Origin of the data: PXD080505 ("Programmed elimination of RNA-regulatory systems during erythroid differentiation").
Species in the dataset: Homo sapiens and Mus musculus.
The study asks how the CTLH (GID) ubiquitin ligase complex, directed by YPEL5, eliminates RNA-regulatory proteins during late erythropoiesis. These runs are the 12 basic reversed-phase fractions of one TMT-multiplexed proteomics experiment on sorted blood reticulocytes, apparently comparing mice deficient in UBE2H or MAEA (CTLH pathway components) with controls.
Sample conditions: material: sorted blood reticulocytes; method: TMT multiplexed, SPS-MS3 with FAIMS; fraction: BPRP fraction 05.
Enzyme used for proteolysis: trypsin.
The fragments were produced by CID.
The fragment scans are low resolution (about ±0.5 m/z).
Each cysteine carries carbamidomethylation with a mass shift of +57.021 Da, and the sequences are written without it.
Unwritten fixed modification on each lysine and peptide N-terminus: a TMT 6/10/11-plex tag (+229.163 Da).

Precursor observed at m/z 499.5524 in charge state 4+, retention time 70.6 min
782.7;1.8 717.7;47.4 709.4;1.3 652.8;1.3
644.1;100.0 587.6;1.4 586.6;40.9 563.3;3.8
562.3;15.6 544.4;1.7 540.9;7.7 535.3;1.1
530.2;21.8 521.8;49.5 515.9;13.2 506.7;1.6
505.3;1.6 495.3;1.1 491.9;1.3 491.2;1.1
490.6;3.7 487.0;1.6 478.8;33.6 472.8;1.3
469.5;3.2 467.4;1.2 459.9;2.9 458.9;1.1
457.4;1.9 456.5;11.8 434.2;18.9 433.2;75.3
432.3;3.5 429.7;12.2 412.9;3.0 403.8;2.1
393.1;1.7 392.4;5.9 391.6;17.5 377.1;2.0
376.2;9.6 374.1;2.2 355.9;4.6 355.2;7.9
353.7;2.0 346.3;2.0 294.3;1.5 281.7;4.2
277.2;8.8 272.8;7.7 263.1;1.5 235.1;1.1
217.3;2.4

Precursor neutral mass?
Result 1994.180 Da; calc: (m/z − 1.00728) × 4.

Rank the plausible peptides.
KPVQFLDFEGK (99%)

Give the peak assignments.
  644.1 b7++
  433.2 y2
  717.7 b8++
  586.6 b6++
  530.2 b5++
  434.2 y2 M+1
  562.3 y3
  456.5 b4++
  376.2 y1
  355.2 y4++
  281.7 y3++
  563.3 y3 M+1
  469.5 y6++
  412.9 y5++
  217.3 y2++
  403.8 y5-H2O++
  377.1 y1 M+1

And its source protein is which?
Sodium-coupled neutral amino acid transporter 5 (Slc38a5, Q3U1J0, Mus musculus), residues 47 to 57.